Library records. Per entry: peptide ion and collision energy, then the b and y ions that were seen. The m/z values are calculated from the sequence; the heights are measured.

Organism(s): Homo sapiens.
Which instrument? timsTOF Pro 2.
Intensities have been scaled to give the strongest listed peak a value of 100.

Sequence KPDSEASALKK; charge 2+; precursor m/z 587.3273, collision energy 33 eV
275.208	84	y2
388.292	100	y3
428.214	69	b4
715.326	10	b7
786.363	55	b8
899.447	91	b9
1027.542	22	b10
1045.552	46	y10

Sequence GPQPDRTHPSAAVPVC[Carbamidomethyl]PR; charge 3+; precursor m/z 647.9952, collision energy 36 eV
432.202	31	y3
527.279	37	y10^2
537.260	9	b10^2
572.778	8	b11^2
608.297	81	b12^2
628.324	80	y5
727.392	35	y6
830.423	19	y15^2
869.466	100	y8
889.427	9	b8
1053.551	8	y10

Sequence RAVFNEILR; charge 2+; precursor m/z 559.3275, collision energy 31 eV
327.214	36	b3
401.287	33	y3
474.282	45	b4
530.330	40	y4
588.325	52	b5
644.373	31	y5
717.368	100	b6
791.441	63	y6
830.452	81	b7
890.509	24	y7
943.536	43	b8
961.547	11	y8

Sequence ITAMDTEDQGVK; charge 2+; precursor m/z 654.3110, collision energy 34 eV
286.176	44	b3
303.203	48	y3
431.261	51	y4
546.288	100	y5
675.331	51	y6
776.378	66	y7
877.361	37	b8
891.405	97	y8
1005.419	9	b9
1022.446	98	y9
1093.483	36	y10
1194.531	39	y11

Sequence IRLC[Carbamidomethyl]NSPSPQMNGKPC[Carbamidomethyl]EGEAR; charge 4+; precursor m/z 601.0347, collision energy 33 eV
432.220	40	y4
502.235	12	y9^2
543.307	28	b4
561.263	30	y5
657.350	12	b5
688.806	100	y12^2
744.382	26	b6
780.848	43	y14^2
818.346	31	y7
928.467	12	b8
1025.520	59	b9

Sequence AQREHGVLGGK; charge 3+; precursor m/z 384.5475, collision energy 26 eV
261.156	59	y3
311.656	100	b5^2
340.167	59	b6^2
356.204	19	b3
374.240	20	y4
389.701	78	b7^2
485.247	13	b4
530.330	37	y6
622.306	27	b5
679.327	7	b6
796.431	24	y8

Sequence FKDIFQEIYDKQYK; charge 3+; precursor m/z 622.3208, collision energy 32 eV
310.176	41	y2
326.179	66	b5^2
391.198	19	b3
438.235	86	y3
479.256	27	y7^2
504.282	45	b4
566.330	20	y4
607.806	9	y9^2
651.350	47	b5
681.340	97	y10^2
681.357	70	y5
779.409	62	b6
795.396	100	y12^2
844.420	68	y6
859.443	22	y13^2
908.451	50	b7
957.504	9	y7
1086.547	19	y8
1214.605	20	y9